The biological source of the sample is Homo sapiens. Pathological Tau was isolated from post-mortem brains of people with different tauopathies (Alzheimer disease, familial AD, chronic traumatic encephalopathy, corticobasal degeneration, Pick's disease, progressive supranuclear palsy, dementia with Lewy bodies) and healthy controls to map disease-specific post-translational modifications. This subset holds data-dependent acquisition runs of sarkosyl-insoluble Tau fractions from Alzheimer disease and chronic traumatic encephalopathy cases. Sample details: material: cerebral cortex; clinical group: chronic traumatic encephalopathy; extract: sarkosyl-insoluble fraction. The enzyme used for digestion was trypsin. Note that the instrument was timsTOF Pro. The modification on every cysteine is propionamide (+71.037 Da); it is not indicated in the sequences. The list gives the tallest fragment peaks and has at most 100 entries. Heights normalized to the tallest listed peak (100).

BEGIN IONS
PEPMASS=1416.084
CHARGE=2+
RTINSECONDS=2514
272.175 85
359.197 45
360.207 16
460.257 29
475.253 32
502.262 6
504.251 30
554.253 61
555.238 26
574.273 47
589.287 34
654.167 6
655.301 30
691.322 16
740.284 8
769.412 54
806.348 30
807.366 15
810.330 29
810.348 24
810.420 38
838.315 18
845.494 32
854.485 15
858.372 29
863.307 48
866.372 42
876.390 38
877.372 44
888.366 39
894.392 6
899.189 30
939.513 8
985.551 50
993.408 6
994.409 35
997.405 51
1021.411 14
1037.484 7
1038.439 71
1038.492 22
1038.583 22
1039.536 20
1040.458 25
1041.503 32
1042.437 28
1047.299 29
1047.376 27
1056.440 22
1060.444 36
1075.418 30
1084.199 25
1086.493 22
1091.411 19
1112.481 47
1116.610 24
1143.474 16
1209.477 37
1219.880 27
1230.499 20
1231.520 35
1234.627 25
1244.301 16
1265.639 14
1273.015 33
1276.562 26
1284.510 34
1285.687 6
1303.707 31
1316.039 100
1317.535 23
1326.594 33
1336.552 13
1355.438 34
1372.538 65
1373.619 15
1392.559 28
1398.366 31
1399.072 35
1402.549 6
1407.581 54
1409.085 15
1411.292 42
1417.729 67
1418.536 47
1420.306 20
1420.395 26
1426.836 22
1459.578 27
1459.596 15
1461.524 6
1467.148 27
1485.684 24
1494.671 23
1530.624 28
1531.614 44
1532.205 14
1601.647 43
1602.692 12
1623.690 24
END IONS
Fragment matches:
272.175  y2+ +PR
359.197  y3+ +S
460.257  y4+ +T
589.287  y5+ +E
993.408  y9+
1209.477  y11+ +TD
1372.538  y12+ +Y
1459.578  y13+ +S
1530.624  y14+ +A
1601.647  y15+ +A
888.366  y17++ +SS
1316.039  y25++
691.322  b7+
806.348  b8+ +D
1056.440  b10+ +SY
1143.474  b11+ +S
1230.499  b12+ +S
1459.596  b15+ +AAS
1091.411  y10-NH3+
1038.439  b10-H2O+
1284.510  b13-NH3+
1407.581  parent-NH3++
1531.614  y14+ M+1
Assignment: SISQSSTDSYSSAASYTDSSDDETSPR - 99%
Formula: C112H171N31O55
Share of listed intensity explained: 30%
Bond coverage: 15 of 26
Organism: Homo sapiens